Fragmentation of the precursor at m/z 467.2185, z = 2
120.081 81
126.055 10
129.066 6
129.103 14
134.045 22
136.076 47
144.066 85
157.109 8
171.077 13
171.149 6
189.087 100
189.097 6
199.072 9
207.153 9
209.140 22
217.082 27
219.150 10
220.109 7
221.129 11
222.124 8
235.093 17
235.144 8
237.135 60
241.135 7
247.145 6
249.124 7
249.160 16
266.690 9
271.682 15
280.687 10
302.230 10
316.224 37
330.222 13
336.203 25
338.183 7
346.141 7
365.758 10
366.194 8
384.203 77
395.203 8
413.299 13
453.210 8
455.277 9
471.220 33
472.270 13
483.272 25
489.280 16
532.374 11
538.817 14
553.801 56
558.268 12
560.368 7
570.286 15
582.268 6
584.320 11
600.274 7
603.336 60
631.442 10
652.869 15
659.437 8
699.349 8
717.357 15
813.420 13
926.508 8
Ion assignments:
| m/z | ion |
|---|---|
| 134.045 | y1 |
| 235.093 | y2 |
| 471.220 | y4 |
| 570.286 | y5 |
| 717.357 | y6 |
| 217.082 | b2 |
| 600.274 | b5 |
| 699.349 | b6 |
| 453.210 | y4-H2O |
| 199.072 | b2-H2O |
| 346.141 | b3-H2O |
| 582.268 | b5-H2O |
| 189.087 | a2 |
| 336.203 | int(VHV) |
| 338.183 | int(HVT) |
| 384.203 | int(FVH) |
| 483.272 | int(FVHV) |
| 120.081 | imm(F) |
Candidate sequences: {"DTFVHVTD": "99%"}
PTMs: none
Backbone bonds with an ion: 6 of 7
Precursor neutral mass: 932.422 Da
Residues the ladder does not order: D1-T2

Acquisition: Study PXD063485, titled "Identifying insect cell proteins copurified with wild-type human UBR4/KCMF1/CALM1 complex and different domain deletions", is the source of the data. The analysed material came from Trichoplusia ni. Recorded for this sample: strain: High Five cells; material: purified recombinant human UBR4/KCMF1/CALM1 complex with copurified insect proteins; extract: HisTrap affinity and size-exclusion purification. Proteolysis was carried out with Asp-N. The instrument was Orbitrap Exploris 480, and the fragmentation method was HCD.